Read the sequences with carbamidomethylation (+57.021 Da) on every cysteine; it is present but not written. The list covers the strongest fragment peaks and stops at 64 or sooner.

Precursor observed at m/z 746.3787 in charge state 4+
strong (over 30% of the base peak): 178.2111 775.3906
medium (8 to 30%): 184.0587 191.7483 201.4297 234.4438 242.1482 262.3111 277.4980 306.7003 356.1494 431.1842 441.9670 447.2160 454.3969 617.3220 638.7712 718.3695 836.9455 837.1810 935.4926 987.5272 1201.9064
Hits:
* QLWENAGAPEVDPDRFAVVIGTGLGGGEK (0.90)
Matched intensity: 37%
Backbone bonds with an ion: 6 of 28
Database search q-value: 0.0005
Organism: Mycolicibacterium smegmatis
Precursor neutral mass: 2981.486 Da
Residues whose order the peaks leave open: Q1-L2, W3-D12, P13-I20, G23-L24, G25-K29
Explained peaks: y5 447.22, y7 +GL 617.32, y8 +T 718.37, y9 +G 775.39, y17^2+ 836.95, b2 +QL 242.15, y19-17^2+ 935.49

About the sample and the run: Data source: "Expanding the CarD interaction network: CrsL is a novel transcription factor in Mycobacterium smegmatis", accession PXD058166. In terms of species, the sample is from Mycolicibacterium smegmatis. Sample conditions: material: cells; genotype: CarD-FLAG; treatment: anhydrotetracycline induction; dose: 1 ng/mL anhydrotetracycline; time: stationary phase (24 h); medium: Middlebrook 7H9 with 0.2% glycerol and 0.05% Tween 80; extract: anti-FLAG immunoprecipitation eluate. The protein sample was treated with trypsin for digestion. The instrument was Orbitrap Fusion Lumos, and the fragmentation method was HCD.